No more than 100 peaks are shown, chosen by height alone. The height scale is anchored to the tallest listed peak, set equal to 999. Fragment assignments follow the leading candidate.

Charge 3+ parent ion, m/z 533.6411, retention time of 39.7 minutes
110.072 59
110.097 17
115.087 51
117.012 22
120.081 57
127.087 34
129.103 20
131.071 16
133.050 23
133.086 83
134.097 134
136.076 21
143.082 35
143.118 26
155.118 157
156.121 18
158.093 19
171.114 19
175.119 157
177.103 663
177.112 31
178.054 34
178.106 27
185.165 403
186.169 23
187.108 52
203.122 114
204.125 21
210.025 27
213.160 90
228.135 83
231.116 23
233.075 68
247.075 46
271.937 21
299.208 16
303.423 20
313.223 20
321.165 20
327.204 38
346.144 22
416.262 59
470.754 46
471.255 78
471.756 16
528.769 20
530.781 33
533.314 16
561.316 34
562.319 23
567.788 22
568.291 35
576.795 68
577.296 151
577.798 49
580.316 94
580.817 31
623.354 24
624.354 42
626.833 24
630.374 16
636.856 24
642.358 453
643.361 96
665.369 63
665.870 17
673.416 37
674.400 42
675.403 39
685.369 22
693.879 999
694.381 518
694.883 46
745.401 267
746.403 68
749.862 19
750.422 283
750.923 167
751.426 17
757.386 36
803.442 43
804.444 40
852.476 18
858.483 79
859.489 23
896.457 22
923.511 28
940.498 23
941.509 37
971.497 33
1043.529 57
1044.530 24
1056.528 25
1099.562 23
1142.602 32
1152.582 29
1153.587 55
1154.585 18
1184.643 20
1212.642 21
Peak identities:
| m/z | ion |
|---|---|
| 120.081 | imm F |
| 143.118 | int(LG-CO) |
| 158.093 | y1-NH3 |
| 171.114 | int(LG) |
| 175.119 | y1 |
| 185.165 | a2 |
| 186.169 | a2 iso1 |
| 213.160 | b2 |
| 228.135 | int(LGG) |
| 299.208 | a4 |
| 327.204 | b4 |
| 416.262 | y3 |
| 530.781 | y8²⁺ |
| 580.316 | y9²⁺ |
| 580.817 | y9²⁺ iso1 |
| 624.354 | y5-H2O |
| 636.856 | y10²⁺ |
| 642.358 | y5 |
| 643.361 | y5 iso1 |
| 665.369 | y11²⁺ |
| 665.870 | y11²⁺ iso1 |
| 685.369 | y12-NH3²⁺ |
| 693.879 | y12²⁺ |
| 694.381 | y12²⁺ iso1 |
| 694.883 | y12²⁺ iso2 |
| 750.422 | y13²⁺ |
| 750.923 | y13²⁺ iso1 |
| 751.426 | y13²⁺ iso2 |
| 757.386 | y6 |
| 896.457 | y7-NH3 |
| 1043.529 | y8-NH3 |
| 1044.530 | y8-NH3 iso1 |
| 1142.602 | y9-NH3 |
Ranking:
- VLGGIVFRDPEQLR (secure)
PTMs: none; Formula: C72H119N21O20; Theoretical neutral mass: 1597.8940 Da; Precursor mass error: +4.7 ppm; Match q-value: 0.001; From protein: Dephospho-CoA kinase (coaE, A0A0S4KYP4); Species: Candidatus Nitrospira; Precursor neutral mass: 1597.901 Da; Order not shown by the fragments: F7-R8, P10-E11, Q12-L13

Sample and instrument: Sample source (organism): Candidatus Nitrospira inopinata. The protease here was trypsin. Mass spectrometer: Q Exactive HF. Fragmentation method: HCD.